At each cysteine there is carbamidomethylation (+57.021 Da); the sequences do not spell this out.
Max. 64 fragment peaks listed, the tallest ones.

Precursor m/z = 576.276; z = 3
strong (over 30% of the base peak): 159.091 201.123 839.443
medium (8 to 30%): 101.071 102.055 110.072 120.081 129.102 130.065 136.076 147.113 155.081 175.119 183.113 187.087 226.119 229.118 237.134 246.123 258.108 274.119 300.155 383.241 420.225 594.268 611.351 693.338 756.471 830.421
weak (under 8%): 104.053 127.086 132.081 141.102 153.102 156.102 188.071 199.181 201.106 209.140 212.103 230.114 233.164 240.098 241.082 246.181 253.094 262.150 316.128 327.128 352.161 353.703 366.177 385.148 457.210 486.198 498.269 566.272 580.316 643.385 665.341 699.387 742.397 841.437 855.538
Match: DLQESWEPMLDHVK
Est. probability: 99%
Modified residues: none | Chemical formula: C76H115N19O25S | Monoisotopic mass: 1725.8032 Da | Protein match: argininosuccinate lyase (arg-10, Q7S4I8) | Protein positions: 330-343 | Organism: Neurospora crassa | Order not shown by the fragments: D1-L2, Q3-E7
Explained peaks:
y1 147.113
y2 246.181
y3 383.241
y4 498.269
y5 611.351
y6 742.397
y7 839.443
y7++ 420.225
b2 229.118
y1-H2O 129.102
a2 201.123
int. DHV 352.161
int. LDH 366.177
int. PMLD 457.210
int. PMLDH 594.268
int. PMLDHV 693.338
imm(Q) 101.071
imm(E) 102.055
imm(M) 104.053
imm(H) 110.072
imm(W) 159.091

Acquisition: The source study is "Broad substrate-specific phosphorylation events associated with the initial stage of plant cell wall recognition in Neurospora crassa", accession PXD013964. Sample origin: Neurospora crassa. The sample: strain: FGSC 2489; genotype: wild type; medium: Vogel's salts, pre-grown on 2% sucrose; treatment: glucomannodextrins; dose: 2 mM; time: 2 minute. Digestion of the proteins employed trypsin. Instrument for these spectra: Q Exactive.